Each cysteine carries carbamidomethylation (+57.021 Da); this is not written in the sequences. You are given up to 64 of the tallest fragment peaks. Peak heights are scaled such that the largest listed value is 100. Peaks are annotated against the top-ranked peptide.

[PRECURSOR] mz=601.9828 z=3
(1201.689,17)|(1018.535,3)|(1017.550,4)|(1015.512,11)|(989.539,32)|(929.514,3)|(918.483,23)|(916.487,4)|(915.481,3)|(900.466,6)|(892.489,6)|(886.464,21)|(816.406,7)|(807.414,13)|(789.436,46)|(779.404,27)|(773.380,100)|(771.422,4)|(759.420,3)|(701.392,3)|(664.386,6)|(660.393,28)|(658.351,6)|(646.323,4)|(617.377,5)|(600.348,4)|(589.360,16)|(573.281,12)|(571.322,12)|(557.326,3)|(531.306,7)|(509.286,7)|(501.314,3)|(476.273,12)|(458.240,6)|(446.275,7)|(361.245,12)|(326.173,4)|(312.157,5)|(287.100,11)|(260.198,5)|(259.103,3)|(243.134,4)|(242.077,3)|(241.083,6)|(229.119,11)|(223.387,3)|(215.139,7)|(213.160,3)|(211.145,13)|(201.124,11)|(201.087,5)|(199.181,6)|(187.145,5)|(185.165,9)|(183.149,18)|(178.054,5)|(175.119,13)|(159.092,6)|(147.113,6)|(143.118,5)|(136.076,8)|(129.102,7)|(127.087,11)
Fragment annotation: {"147.113": "y1", "260.198": "y2", "361.245": "y3", "476.273": "y4", "589.360": "y5", "660.393": "y6", "789.436": "y7", "918.483": "y8", "458.240": "b4", "571.322": "b5", "658.351": "b6", "773.380": "b7", "886.464": "b8", "1015.512": "b9", "129.102": "y1-H2O", "771.422": "y7-H2O", "900.466": "y8-H2O", "187.145": "int TI-CO", "201.087": "int EA", "201.124": "int IS", "215.139": "int TI", "229.119": "int DL", "243.134": "int LE"}
Candidate: ARETISDLEEALDTLK, probability 99%
PTMs: none | Molecular formula: C76H130N20O30 | Mass error: +0.2 ppm | Backbone bonds with an ion: 12 of 15 | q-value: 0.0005 | From protein: Transcriptional regulatory protein AlgP (algP, P15276) | Protein positions: 77-92 | Organism: Pseudomonas aeruginosa | Precursor neutral mass: 1802.927 Da | Order not shown by the fragments: A1-T4

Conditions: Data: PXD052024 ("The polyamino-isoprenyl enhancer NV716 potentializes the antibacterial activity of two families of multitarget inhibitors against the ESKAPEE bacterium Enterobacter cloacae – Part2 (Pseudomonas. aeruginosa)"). Species sampled: Pseudomonas aeruginosa BWHPSA046. Experimental condition: strain: PAO1; material: total cell lysate; extract: streptavidin enrichment of desthiobiotin-clicked proteins. enzyme=trypsin. MS instrument: Q Exactive Plus. Where isotope peaks gave a fragment's charge, it was converted to its singly charged m/z.